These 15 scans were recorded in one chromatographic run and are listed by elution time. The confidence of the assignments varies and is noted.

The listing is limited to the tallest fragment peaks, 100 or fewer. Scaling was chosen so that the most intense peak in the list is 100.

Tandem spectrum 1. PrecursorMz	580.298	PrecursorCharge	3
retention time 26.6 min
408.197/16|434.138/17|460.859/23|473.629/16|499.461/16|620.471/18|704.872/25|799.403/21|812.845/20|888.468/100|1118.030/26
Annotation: y3 at 408.197 | y8 at 888.468 | y13++ at 704.872
Candidate sequences:
#1 AAGMALAQHPVVNASC[+71.0371]K: 35%

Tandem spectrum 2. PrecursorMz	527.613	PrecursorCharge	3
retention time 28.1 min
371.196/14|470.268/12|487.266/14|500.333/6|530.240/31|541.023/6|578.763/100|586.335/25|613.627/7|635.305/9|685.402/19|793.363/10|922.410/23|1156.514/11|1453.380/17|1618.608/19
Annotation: y7 at 793.363 | y8 at 922.410 | y9++ at 530.240 | y10 at 1156.514 | y10++ at 578.763 | y11++ at 635.305
Candidate sequences:
#1 LVVLPHESH[+15.9949]GYSAR: 35%

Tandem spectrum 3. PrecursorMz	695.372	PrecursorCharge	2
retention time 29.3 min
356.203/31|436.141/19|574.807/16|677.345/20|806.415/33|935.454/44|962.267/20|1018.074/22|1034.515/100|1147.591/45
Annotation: none made
Candidate sequences: unassigned

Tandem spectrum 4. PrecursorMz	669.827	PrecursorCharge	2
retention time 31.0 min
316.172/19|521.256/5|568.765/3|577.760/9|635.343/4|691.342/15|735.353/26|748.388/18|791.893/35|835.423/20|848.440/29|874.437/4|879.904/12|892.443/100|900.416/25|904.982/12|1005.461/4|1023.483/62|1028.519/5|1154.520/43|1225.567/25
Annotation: y5 at 521.256 | y8 at 748.388 | y9 at 835.423 | y10 at 892.443 | y11 at 1023.483 | y12 at 1154.520 | y12++ at 577.760 | y13 at 1225.567 | b3 at 316.172 | y10-H2O at 874.437 | y11-H2O at 1005.461 | y12-H2O++ at 568.765
Candidate sequences:
#1 IAMMGSGGLTDASK: 99%
Theoretical neutral mass: 1337.6319 Da
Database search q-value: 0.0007
Peptide ends: one end was not made by the enzyme

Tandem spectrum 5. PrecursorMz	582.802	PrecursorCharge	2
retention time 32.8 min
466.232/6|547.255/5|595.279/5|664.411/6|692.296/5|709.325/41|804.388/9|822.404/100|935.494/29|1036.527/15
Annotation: y3 at 466.232 | y4 at 595.279 | y5 at 709.325 | y6 at 822.404 | y7 at 935.494 | y8 at 1036.527 | y5-NH3 at 692.296 | y6-H2O at 804.388 | int. LNEW[+3.9949] at 547.255
Candidate sequences:
#1 GATILNEW[+3.9949]EK: 85%
Theoretical neutral mass: 1163.5823 Da
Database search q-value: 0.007

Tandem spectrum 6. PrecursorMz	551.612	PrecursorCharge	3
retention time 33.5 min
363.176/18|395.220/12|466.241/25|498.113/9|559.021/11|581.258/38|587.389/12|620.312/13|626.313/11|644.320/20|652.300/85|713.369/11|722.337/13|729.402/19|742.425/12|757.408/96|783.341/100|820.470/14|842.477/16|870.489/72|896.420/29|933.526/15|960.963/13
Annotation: y3 at 466.241 | y4 at 581.258 | y5 at 652.300 | y6 at 783.341 | y7 at 896.420 | b4 at 363.176 | b7 at 644.320 | b8 at 757.408 | b9 at 870.489 | b7-H2O at 626.313
Candidate sequences:
#1 GAPHPPSLLMADTW[+31.9898]K: 40%

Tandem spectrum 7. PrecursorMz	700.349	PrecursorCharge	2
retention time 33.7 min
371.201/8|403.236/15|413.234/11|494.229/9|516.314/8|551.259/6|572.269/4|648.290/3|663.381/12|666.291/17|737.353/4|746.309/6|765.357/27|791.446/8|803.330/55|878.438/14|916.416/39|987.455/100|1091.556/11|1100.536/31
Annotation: y5 at 746.309 | y6 at 803.330 | y7 at 916.416 | y8 at 987.455 | y8++ at 494.229 | y9 at 1100.536
Candidate sequences:
#1 DALIALGC[+71.0371]MEHR: 75%

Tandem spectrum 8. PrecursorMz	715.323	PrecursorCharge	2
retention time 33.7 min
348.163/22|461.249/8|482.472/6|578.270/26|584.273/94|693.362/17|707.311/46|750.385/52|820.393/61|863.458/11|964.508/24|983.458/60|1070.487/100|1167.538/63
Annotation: y4 at 578.270 | y5 at 707.311 | y6 at 820.393 | y7 at 983.458 | y8 at 1070.487 | y9 at 1167.538 | y9++ at 584.273
Candidate sequences:
#1 DFPSYIEC[+57.0215]QE[+14.0157]K: 80%
#2 DFPSYIE[+14.0157]C[+57.0215]QEK: 5%
Localization is not certain.

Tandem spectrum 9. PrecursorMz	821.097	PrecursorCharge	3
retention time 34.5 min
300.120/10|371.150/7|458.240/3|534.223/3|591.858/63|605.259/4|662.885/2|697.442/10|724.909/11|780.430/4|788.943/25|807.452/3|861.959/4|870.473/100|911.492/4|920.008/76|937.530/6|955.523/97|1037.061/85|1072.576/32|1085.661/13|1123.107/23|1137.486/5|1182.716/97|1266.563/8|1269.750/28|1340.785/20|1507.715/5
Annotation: y6 at 697.442 | y12++ at 724.909 | y13++ at 788.943 | y14++ at 870.473 | y15++ at 920.008 | y16++ at 955.523 | y17++ at 1037.061 | y18++ at 1072.576 | y19++ at 1123.107 | y13-NH3++ at 780.430 | y14-NH3++ at 861.959 | y15-NH3++ at 911.492 | b3-H2O at 300.120 | b5-H2O at 534.223 | b6-H2O at 605.259
Candidate sequences:
#1 SETAYAVYQQH[+15.9949]LSNRPVNVLR: 35%

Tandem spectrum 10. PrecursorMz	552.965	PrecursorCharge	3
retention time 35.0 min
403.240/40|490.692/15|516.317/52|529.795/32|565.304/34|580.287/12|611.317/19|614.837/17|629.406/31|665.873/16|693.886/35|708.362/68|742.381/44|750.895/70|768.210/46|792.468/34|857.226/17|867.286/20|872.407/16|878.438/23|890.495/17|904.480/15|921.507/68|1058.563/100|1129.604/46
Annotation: none made
Candidate sequences: unidentified

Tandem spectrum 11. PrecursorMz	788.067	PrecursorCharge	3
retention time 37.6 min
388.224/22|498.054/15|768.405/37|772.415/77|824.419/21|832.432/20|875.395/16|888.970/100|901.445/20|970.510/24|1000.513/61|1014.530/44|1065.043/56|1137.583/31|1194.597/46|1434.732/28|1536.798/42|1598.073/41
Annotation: y4 at 388.224 | y7 at 772.415 | y8 at 901.445 | y9 at 1000.513 | y10 at 1137.583 | y11 at 1194.597 | y14++ at 768.405 | y15++ at 832.432 | y16++ at 888.970 | y17++ at 970.510
Candidate sequences:
#1 AYTSYLQLDLGHVEPC[+71.0371]ISGPK: 70%

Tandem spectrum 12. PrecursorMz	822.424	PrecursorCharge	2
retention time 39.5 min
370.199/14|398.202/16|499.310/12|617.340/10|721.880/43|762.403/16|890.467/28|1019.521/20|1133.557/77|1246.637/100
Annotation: y6 at 762.403 | y8 at 890.467 | y9 at 1019.521 | y10 at 1133.557 | y11 at 1246.637 | y13++ at 721.880 | b4 at 398.202
Candidate sequences:
#1 SNPVLNEGALEELMK: 90%
Theoretical neutral mass: 1642.8236 Da
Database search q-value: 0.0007
Peptide ends: one end was not made by the enzyme

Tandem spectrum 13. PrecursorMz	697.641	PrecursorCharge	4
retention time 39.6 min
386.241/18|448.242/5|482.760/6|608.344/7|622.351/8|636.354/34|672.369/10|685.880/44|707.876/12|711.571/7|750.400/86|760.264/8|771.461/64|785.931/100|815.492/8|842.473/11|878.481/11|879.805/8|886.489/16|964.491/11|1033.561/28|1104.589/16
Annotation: y4 at 448.242 | y7 at 771.461 | y7++ at 386.241 | y8 at 886.489 | y9 at 1033.561 | y10 at 1104.589 | b9 at 964.491 | b9++ at 482.760 | b12++ at 636.354 | b13++ at 685.880 | b14++ at 750.400 | b15++ at 785.931 | b16++ at 842.473
Candidate sequences:
#1 GVHGEQLSRPPLVEAIAFDPLLAETK: 90%
Theoretical neutral mass: 2786.4967 Da
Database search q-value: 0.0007

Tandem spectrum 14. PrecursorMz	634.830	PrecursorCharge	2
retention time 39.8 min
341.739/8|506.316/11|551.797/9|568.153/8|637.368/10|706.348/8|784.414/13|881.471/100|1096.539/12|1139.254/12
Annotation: y4 at 506.316 | y6 at 784.414 | y7 at 881.471
Candidate sequences:
#1 TATNPFMLAFR: 90%
Theoretical neutral mass: 1267.6383 Da
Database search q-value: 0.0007
Peptide ends: one end was not made by the enzyme

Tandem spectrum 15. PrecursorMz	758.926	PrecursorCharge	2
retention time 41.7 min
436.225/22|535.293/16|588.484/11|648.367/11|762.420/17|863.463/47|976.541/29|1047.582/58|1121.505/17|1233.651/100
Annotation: y3 at 436.225 | y4 at 535.293 | y5 at 648.367 | y6 at 762.420 | y7 at 863.463 | y8 at 976.541 | y9 at 1047.582 | y11 at 1233.651
Candidate sequences:
#1 LAVGEALTNLVW[+31.9898]AK: 85%
Theoretical neutral mass: 1515.8297 Da
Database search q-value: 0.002

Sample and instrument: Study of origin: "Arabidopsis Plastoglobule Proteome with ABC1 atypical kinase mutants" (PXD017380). Taxonomy: Arabidopsis thaliana. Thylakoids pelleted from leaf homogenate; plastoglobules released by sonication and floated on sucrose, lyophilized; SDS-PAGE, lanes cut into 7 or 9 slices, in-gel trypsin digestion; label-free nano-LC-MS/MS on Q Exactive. Sample conditions: strain: Col-0; time: 2.5 weeks growth; medium: soil, 16 hour photoperiod. Enzymatic digestion was performed using trypsin. Data acquired on Q Exactive.